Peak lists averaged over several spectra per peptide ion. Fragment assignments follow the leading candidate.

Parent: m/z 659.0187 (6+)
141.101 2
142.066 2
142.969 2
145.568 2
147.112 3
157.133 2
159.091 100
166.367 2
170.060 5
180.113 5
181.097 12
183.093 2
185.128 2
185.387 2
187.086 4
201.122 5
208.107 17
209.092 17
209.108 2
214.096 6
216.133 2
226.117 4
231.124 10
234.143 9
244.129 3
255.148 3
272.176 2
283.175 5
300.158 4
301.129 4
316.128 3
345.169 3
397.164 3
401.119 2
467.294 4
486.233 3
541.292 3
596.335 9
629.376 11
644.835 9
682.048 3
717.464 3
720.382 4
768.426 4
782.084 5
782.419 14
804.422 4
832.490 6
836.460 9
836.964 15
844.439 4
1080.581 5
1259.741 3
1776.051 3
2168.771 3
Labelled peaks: y1 at 147.11; y2 at 234.14; y6 at 717.46; y7 at 832.49; y11^2 at 629.38; y14^2 at 836.46; y19^3 at 782.08; b2 at 226.12; b11^2 at 596.34; y2-H2O at 216.13; y5-H2O^2 at 272.18; b2-H2O at 208.11; b2-NH3 at 209.09; b8-NH3 at 804.42; b12-H2O^2 at 644.84; int(AL-CO) at 157.13; int(AL) at 185.13; int(SL) at 201.12; int(DK) at 244.13; int(PGK) at 283.18; int(LAD) at 300.16; int(HY) at 301.13; int(EW) at 316.13; int(PGKAL) at 467.29; int(WLAD) at 486.23; int(PSLKD) at 541.29; imm. W at 159.09; b2-H2O 13C at 209.11; y14^2 13C at 836.96
Call: QPPGKALEWLADIWWDDKKHYNPSLKDRLTISK
P(correct): 0.90
Molecular formula: C183H278N48O50
Matched intensity: 71%
Backbone bonds with an ion: 9 of 32
Residues whose order the peaks leave open: Q1-P2, P3-A11, D12-W14, W15-K19, H20-N22, P23-K26, R28-I31

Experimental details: The experiment used HCD for fragmentation.